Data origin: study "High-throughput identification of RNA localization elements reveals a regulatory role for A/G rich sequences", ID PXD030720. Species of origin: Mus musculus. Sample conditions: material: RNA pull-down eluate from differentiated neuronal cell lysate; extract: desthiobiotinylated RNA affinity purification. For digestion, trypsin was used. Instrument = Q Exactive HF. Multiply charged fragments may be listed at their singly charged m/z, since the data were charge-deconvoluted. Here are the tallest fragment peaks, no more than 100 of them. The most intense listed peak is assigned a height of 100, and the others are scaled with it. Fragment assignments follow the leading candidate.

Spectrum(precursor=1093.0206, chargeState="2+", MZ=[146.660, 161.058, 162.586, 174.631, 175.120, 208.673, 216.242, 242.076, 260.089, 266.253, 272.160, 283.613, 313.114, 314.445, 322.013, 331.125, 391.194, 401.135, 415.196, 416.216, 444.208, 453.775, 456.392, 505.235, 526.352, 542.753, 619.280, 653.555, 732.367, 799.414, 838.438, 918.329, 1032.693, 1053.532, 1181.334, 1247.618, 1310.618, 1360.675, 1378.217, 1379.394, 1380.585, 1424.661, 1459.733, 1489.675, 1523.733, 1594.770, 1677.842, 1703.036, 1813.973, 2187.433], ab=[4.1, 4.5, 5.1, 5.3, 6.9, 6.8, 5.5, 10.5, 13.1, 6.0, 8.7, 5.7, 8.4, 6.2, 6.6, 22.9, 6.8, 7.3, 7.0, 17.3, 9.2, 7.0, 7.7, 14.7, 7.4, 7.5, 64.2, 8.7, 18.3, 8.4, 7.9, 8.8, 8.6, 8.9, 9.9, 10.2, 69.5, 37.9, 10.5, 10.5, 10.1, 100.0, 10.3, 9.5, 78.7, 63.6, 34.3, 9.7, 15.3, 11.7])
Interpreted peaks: y(1) 175.12; y(3) 391.19; y(5) 505.24; y(6) 619.28; y(7) 732.37; y(12) 1310.62; y(13) 1424.66; y(14) 1523.73; y(15) 1594.77; b(3) 260.09; b(4) 331.13; b(5) 444.21; y(14)-CH4SO 1459.73; y(16)-CH4SO 1677.84; b(3)-H2O 242.08; b(4)-H2O 313.11; a(5) 416.22; int. SAL 272.16
Sequences that fit:
1. GDSALFAVNGFNM(ox)LINGGSER, 99%
PTMs: oxidation on M13 | Formula: C93H145N27O32S | Theoretical neutral mass: 2184.0270 Da | Bonds covered: 12 of 20 | Protein match: Microtubule-associated protein 1B (Map1b, P14873) | Neutral mass: 2184.027 Da | Residues the ladder does not order: G1-S3, G10-L14, S19-E20